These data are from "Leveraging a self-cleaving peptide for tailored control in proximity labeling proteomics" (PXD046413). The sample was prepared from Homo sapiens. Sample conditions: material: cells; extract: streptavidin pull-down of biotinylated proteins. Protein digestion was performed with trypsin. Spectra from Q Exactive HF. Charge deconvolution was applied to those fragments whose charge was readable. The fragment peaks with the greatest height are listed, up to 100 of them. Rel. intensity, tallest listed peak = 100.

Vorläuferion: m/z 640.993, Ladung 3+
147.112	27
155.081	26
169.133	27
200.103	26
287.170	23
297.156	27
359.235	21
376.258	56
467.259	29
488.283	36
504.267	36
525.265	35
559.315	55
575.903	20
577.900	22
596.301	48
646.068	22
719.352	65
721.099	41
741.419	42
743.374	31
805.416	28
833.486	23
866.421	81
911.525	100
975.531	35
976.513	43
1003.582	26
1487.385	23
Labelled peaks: {"147.112": "y1", "504.267": "y4", "525.265": "b5", "596.301": "b6", "719.352": "y6", "743.374": "b7", "866.421": "y7"}
Putative IDs:
* NPALEAFLAQFSQLEDK (90%)
Molecular formula: C87H133N21O28
Calculated monoisotopic mass: 1919.9629 Da
Explained intensity: 30%
Measured neutral mass: 1919.957 Da
Stretches of unproven order: N1-E5, L8-Q10, S12-Q13, L14-D16